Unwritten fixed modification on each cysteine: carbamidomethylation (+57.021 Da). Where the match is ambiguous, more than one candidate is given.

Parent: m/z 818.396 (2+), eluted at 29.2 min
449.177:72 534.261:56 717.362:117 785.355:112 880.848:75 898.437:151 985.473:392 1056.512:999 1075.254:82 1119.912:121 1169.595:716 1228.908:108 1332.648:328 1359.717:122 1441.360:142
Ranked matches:
- MATYLASLNHEETR (0.99)
Modifications: none; Chemical formula: C69H110N20O24S; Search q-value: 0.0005; Measured neutral mass: 1634.777 Da; Residues whose order the peaks leave open: M1-A2, N9-H10, E11-R14
Labelled peaks:
b4-H2O 449.177
y4 534.261
y12++ 717.362
y6 785.355
y7 898.437
y8 985.473
y9 1056.512
y10 1169.595
y11 1332.648

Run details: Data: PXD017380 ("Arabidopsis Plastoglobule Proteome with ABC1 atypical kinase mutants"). The sample is from Arabidopsis thaliana. Experimental condition: strain: Col-0; time: 2.5 weeks growth; medium: soil, 16 hour photoperiod. The digestion used trypsin. Spectra from Q Exactive.